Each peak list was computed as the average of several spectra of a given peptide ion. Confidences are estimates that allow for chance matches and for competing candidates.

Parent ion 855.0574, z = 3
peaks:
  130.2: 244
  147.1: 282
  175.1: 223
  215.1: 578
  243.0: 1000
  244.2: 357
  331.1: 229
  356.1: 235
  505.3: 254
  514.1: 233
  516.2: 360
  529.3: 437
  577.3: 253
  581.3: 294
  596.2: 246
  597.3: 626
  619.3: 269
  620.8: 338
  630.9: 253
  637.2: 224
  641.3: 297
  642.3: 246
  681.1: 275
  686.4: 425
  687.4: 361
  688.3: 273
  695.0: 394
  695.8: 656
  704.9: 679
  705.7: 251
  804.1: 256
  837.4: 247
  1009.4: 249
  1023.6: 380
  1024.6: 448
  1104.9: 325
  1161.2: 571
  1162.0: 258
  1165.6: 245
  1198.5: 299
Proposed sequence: IELC(cam)LENHSGSASSDNTENSSLAK
Confidence in the match: 90%
Elemental formula: C102H167N31O44S; Theoretical neutral mass: 2562.1504 Da; Intensity explained: 44%; Bonds covered: 11 of 23; Order not shown by the fragments: I1-E2, L5-H8, S9-G10, A12-S13, S14-E18, L22-A23
Explained peaks:
130.2: y1-NH3
147.1: y1
215.1: a2
243.0: b2
331.1: y3
356.1: b3
505.3: y5
516.2: b4
577.3: b10 2+
619.3: y6
620.8: b11 2+
837.4: y17-H2O 2+
1009.4: b8
1024.6: y20 2+
1104.9: y21 2+
1161.2: y22 2+
1165.6: y11

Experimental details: Taxon: Zea mays. Fragmentation type: HCD. Low-resolution MS/MS; allow 0.5 m/z on fragment masses.